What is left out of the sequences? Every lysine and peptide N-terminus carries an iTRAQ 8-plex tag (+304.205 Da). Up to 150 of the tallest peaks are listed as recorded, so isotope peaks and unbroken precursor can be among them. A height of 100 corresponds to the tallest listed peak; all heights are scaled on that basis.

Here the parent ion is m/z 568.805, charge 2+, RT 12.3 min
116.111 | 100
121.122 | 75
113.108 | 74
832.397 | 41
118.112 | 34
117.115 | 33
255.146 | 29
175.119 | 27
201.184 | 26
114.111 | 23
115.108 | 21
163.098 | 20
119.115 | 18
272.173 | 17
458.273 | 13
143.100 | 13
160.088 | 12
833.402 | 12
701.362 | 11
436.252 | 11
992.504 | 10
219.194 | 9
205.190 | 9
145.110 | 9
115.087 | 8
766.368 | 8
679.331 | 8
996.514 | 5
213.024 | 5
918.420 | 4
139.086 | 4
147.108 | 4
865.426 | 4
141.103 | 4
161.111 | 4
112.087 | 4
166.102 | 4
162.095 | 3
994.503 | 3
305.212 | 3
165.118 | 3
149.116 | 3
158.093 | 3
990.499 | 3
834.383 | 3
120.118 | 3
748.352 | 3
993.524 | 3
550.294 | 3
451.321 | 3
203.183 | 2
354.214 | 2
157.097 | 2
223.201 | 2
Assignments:
112.087,imm R-17
113.108,reporter ion
114.111,reporter ion
115.108,reporter ion
116.111,reporter ion
117.115,reporter ion
118.112,reporter ion
119.115,reporter ion
120.118,reporter ion
121.122,reporter ion
158.093,y1-17
175.119,y1
255.146,y2-17
272.173,y2
305.212,whole tag
354.214,y3-17
436.252,b1
458.273,y4
550.294,b2
679.331,b3
701.362,y6
748.352,b4-18
766.368,b4
865.426,b5
Candidate peptides:
#1 MNESVPR (firm, 99%)
Modifications: only the fixed ones; Chemical formula: C40[13C]7H81N14[15N]O15S; Calculated monoisotopic mass: 1135.5962 Da; Cleavages seen: 6 of 6; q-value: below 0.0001; Organism: Acanthochromis polyacanthus

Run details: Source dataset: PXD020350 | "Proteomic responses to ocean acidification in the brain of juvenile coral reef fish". Material from Acanthochromis polyacanthus was analysed. The study examines how elevated CO2 (short-term, long-term developmental and inter-generational exposure) affects the brain proteome of 5-week-old juvenile spiny damselfish whose parents were either behaviourally sensitive or tolerant to elevated CO2. Pools of three brains per treatment and parental phenotype were labelled with iTRAQ 8-plex, giving two experiments (two family lines) each mixing four CO2 treatments for two parental phenotypes. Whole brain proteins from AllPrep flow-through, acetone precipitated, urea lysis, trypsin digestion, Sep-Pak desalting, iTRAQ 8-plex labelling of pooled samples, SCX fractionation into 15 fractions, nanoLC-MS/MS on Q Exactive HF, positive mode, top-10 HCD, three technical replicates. Recorded for this sample: material: whole brain; time: juvenile, 5 weeks old; extract: protein, tryptic peptides, SCX fractionated; mixed channels: control and elevated CO2 (short-term, long-term, inter-generational) for sensitive and tolerant parental phenotypes. Digest: trypsin. Instrument for these spectra: Q Exactive HF.